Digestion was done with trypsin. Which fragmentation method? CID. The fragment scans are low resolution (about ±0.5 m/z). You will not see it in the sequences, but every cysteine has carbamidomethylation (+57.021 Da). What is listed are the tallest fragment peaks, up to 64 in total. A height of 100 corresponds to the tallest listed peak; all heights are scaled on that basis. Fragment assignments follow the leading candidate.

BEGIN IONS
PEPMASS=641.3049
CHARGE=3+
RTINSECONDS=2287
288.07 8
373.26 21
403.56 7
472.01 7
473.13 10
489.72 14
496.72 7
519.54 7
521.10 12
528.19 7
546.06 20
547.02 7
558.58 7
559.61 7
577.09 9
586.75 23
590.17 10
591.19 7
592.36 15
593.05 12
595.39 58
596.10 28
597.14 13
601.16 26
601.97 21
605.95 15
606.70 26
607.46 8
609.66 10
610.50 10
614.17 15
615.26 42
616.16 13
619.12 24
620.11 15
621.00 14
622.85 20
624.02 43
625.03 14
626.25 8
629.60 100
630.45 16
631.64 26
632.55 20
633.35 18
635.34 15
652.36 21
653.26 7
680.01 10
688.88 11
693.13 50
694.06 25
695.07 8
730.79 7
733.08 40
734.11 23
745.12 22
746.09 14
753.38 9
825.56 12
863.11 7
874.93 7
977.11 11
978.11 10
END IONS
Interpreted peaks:
y2: 288.07
y4: 546.06
y5: 693.13
y6^2+: 403.56
y7: 863.11
y8: 977.11
y10^2+: 595.39
y11^2+: 652.36
b5: 619.12
b6: 733.08
b8^2+: 473.13
b10^2+: 558.58
b11^2+: 615.26
b12^2+: 688.88
b13^2+: 753.38
y4-H2O: 528.19
b5-H2O: 601.16
precursor-H2O^3+: 635.34
y4 13C: 547.02
y5 13C: 694.06
b6 13C: 734.11
Matches:
1. KTM(+15.99)EINPDNGIM(+15.99)EELR | near certain, 99%
Monoisotopic mass: 1920.8921 Da; Bond coverage: 9 of 15; Measured neutral mass: 1920.893 Da; Order not shown by the fragments: K1-I5, P7-D8, L15-R16